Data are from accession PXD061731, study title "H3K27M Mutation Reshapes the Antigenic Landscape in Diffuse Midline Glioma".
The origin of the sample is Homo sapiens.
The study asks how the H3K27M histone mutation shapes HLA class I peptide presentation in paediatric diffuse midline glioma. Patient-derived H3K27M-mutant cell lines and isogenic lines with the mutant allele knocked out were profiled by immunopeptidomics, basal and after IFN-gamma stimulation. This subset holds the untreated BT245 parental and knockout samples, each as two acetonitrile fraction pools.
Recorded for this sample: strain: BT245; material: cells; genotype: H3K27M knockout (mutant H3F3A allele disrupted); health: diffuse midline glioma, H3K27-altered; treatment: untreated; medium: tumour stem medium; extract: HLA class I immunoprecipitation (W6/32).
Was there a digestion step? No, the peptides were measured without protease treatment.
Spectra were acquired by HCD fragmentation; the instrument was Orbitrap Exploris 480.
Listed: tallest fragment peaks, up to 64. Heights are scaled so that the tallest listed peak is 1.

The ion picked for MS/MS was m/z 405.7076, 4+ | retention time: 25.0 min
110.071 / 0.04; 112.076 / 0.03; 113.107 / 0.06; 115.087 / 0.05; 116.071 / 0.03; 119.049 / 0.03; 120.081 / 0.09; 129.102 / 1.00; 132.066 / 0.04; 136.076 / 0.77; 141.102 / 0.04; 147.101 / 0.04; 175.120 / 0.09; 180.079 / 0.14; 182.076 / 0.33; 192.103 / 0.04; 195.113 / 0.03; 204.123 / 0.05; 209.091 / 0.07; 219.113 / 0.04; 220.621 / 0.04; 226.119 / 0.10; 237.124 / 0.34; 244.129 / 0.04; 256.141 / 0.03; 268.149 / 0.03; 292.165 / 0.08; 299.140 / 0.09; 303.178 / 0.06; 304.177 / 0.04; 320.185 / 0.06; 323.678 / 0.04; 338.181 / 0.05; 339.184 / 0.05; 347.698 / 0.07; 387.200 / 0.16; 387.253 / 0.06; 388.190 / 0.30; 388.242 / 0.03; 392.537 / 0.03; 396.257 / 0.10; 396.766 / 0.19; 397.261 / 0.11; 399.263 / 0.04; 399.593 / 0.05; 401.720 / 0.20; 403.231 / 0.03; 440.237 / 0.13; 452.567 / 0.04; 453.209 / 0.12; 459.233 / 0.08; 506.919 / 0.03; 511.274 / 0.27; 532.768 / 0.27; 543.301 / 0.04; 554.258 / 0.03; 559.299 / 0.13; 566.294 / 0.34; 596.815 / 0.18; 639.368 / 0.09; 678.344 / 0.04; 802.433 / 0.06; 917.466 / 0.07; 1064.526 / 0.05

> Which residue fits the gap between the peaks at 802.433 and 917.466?
The interval measures 115.033 and matches aspartate (D), residue mass 115.027.

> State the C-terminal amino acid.
R, that is, arginine.

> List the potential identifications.
  TYYKFDYKAHQR | 0.99

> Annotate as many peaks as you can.
immonium Y	136.076
a2+	237.124
y4+	511.274
y8++	532.768
y6++	401.720
y9++	596.815
y3+	440.237
y5+	639.368
immonium F	120.081
y1+	175.120
int(YK)	292.165
y7++	459.233
y7+	917.466
y5++	320.185
y2+	303.178
y6+	802.433
y8+	1064.526
y3++	220.621
y10+++	452.567
immonium H	110.071
y10++	678.344
int(YKFD)	554.258
y11+++	506.919
y6+++	268.149
y4++	256.141

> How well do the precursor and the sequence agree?
The theoretical value, m/z 405.7046, yields a relative error of +7.4 ppm.

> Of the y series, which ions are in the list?
y1, y2, y3, y4, y5, y6, y7, y8, y9, y10 and y11.